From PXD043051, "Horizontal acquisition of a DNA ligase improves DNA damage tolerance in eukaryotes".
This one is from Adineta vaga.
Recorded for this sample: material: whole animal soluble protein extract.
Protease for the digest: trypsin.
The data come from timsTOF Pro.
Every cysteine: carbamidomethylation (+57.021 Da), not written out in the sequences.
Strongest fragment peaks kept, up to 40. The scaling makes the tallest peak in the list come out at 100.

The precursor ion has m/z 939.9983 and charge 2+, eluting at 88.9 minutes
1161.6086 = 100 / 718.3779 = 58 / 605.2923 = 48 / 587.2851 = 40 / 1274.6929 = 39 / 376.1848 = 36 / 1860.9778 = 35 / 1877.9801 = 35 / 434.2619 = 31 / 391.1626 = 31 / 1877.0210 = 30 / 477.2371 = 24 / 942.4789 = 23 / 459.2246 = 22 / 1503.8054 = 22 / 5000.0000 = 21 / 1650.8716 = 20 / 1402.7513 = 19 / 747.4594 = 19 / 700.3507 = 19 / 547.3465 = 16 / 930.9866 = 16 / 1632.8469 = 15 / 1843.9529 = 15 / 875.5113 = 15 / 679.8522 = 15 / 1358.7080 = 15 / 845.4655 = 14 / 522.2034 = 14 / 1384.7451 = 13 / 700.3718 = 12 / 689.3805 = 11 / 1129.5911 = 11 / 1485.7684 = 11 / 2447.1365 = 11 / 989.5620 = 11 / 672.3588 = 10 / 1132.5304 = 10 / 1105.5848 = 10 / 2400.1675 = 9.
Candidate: DLFTQIGDNQSLLSSLK 99%
Formula: C82H135N21O29 | Monoisotopic mass: 1877.9735 Da | Mass error: +4.6 ppm | Explained intensity: 63% | Cleavages seen: 10 of 16 | Precursor neutral mass: 1877.982 Da
Peak assignments:
y4+: 434.2619
y5+: 547.3465
y7+: 747.4594
y8+: 875.5113
y9+: 989.5620
y11+: 1161.6086
y12+: 1274.6929
y13+: 1402.7513
y14+: 1503.8054
y15+: 1650.8716
b3+: 376.1848
b4+: 477.2371
b5+: 605.2923
b6+: 718.3779
b10+: 1132.5304
y13-H2O+: 1384.7451
y15-H2O+: 1632.8469
b4-H2O+: 459.2246
b5-H2O+: 587.2851
b6-H2O+: 700.3718
parent-H2O++: 930.9866